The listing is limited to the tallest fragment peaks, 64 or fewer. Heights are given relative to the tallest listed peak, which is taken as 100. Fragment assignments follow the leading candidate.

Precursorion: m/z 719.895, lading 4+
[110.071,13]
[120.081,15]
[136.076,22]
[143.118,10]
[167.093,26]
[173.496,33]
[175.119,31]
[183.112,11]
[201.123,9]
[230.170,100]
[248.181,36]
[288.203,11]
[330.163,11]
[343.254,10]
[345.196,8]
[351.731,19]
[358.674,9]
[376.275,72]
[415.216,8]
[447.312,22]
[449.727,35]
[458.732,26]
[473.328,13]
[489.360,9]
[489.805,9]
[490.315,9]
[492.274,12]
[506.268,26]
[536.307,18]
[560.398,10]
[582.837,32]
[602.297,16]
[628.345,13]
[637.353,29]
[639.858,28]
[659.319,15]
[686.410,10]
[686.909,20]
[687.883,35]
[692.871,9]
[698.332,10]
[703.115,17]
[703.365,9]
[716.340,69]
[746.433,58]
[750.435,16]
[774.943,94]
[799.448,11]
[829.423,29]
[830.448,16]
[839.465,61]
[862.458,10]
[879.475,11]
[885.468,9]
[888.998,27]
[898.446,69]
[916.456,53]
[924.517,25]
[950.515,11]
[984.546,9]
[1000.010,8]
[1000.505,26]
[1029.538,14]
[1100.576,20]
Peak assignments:
  376.275 y(1)+
  536.307 y(2)+
  637.353 y(3)+
  750.435 y(4)+
  879.475 y(5)+
  950.515 y(6)+
  746.433 y(9)++
  774.943 y(10)++
  839.465 y(11)++
  888.998 y(12)++
  924.517 y(13)++
  345.196 b(1)+
  602.297 b(4)+
  659.319 b(5)+
  716.340 b(6)+
  829.423 b(7)+
  916.456 b(8)+
  1029.538 b(9)+
  1100.576 b(10)+
  862.458 y(5)-NH3+
  698.332 b(6)-H2O+
  898.446 b(8)-H2O+
  183.112 int LS-H2O
  201.123 int LS
  415.216 int AEIT
  230.170 whole tag
Best candidate: (tmt)-DAGEGGLSLAVEGPSK(tmt)AEITC(cam)K(tmt) - 0.99
Formula: C115[13C]12H213N28[15N]3O41S | Calculated monoisotopic mass: 2875.5570 Da | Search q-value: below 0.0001 | Neutral mass: 2875.551 Da

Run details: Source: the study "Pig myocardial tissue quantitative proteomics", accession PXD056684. Biological source: Sus scrofa domesticus. Conditions of this sample: strain: Large White; material: myocardial tissue. Cleavage enzyme: trypsin. Spectra were recorded on Orbitrap Fusion using HCD fragmentation.